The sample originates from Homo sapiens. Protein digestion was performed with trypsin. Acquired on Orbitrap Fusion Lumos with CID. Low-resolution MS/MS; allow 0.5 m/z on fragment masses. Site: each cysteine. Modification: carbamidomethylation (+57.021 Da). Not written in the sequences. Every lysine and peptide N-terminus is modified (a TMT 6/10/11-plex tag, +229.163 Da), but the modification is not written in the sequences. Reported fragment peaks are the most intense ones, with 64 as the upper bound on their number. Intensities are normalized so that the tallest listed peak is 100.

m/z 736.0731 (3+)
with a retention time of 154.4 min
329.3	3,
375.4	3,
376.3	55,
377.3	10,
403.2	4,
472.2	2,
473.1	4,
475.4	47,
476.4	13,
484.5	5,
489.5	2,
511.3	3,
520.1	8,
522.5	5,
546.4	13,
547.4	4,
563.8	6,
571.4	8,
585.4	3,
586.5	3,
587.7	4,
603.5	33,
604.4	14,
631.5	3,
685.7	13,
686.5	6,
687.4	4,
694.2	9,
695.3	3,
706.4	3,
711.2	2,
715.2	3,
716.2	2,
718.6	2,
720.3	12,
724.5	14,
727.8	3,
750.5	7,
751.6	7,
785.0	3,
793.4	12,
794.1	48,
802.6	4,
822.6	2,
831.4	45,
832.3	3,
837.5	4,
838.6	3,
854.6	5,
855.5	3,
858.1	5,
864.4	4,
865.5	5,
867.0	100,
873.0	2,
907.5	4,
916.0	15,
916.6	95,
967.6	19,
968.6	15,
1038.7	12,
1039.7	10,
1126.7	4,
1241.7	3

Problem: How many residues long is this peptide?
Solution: A total of 17 residues.

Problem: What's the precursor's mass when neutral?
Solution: 2205.197 Da, obtained as 3 × (m/z − 1.00728).

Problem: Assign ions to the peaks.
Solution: 376.3 y1 | 475.4 y2 | 546.4 y3 | 603.5 y4 | 750.5 y5 | 837.5 y6 | 329.3 b1 | 571.4 b3 | 854.6 b6 | 967.6 b7 | 1038.7 b8 | 685.7 b11++ | 802.6 b13++ | 831.4 b14++ | 916.0 b16++ | 793.4 b13-H2O++ | 377.3 y1 iso1 | 476.4 y2 iso1 | 547.4 y3 iso1 | 604.4 y4 iso1 | 855.5 b6 iso1

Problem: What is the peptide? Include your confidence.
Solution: VLEDPAIASDESFGAVK
Reliability: firm

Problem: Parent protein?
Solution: NAD kinase (NADK, O95544), residues 142 to 158.